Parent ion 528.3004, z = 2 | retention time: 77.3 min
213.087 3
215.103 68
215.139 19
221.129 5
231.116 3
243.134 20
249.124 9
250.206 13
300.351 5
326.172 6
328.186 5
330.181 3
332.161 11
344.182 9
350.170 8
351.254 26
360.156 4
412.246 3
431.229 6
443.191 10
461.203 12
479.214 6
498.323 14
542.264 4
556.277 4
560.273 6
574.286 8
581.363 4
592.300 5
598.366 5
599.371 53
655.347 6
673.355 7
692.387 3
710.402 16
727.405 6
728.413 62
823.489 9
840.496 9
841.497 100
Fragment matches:
| m/z | ion |
|---|---|
| 250.206 | y2 +VK[+4.0251] |
| 351.254 | y3 +T |
| 498.323 | y4 +F |
| 599.371 | y5 +T |
| 728.413 | y6 +E |
| 841.497 | y7 +L |
| 215.103 | b2 +DV |
| 328.186 | b3 +L |
| 581.363 | y5-H2O |
| 710.402 | y6-H2O |
| 823.489 | y7-H2O |
| 412.246 | y7-H2O²⁺ |
| 215.139 | int LE-CO |
| 221.129 | int TF-CO |
| 243.134 | int LE |
| 249.124 | int TF |
| 326.172 | int LET-H2O |
| 332.161 | int TFT-H2O |
| 344.182 | int LET |
| 350.170 | int TFT |
| 479.214 | int ETFT |
Ranking:
  DVLETFTVK[+4.0251], 0.99
Modifications: a SILAC label on K9; Theoretical neutral mass: 1054.5848 Da; Precursor error: +1.3 ppm; Matched intensity: 81%; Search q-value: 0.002; From protein: CD9 antigen (CD9, P21926); Organism: Homo sapiens; Residues whose order the peaks leave open: D1-V2, V8-K9

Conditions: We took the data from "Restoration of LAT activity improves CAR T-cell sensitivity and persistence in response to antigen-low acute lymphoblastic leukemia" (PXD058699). The analysed material came from Homo sapiens. Sample details: strain: Jurkat (CD22BBz CAR clone) co-incubated with NALM6; material: cells; time: 15 min co-incubation; extract: phosphopeptides (TiO2 and Fe-NTA enrichment); fraction: high pH fraction 6. Digest: trypsin. Instrument used: Q Exactive HF-X. Fragmentation used: HCD.